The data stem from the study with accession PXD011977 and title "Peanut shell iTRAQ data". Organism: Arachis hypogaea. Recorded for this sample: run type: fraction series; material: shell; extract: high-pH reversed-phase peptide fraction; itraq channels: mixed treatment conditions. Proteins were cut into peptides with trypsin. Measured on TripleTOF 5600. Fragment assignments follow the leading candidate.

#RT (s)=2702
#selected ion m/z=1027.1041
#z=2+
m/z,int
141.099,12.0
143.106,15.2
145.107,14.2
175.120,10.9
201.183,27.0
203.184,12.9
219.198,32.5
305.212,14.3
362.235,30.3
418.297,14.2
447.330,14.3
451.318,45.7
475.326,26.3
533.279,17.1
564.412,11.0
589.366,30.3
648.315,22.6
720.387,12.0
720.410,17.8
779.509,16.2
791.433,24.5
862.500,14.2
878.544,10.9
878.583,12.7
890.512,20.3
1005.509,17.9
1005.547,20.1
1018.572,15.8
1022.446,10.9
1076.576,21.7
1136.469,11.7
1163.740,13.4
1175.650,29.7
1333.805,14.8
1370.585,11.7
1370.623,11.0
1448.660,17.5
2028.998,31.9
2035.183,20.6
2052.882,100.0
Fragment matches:
- y_1, 451.32
- y_2, 564.41
- y_4, 779.51
- y_5, 878.54
- y_10, 1333.81
- b_1, 362.24
- b_2, 475.33
- b_3, 589.37
- b_4, 720.41
- b_5, 791.43
- b_6, 890.51
- b_7, 1005.55
- b_8, 1076.58
- b_9, 1175.65
- a_2, 447.33
- prec-17^2+, 1018.57
- cleaved tag, 305.21
Candidates: {"[+304.2054]-GINMAVDAVVTNLK[+304.2054]": 0.99}
Mods: an iTRAQ 8-plex tag on the N-terminus and an iTRAQ 8-plex tag on K14 | Molecular formula: C76[13C]14H157N23[15N]2O26S | Precursor error: +3.6 ppm | Cleavages seen: 12 of 13 | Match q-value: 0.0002 | Measured neutral mass: 2052.194 Da | Residues whose order the peaks leave open: T11-N12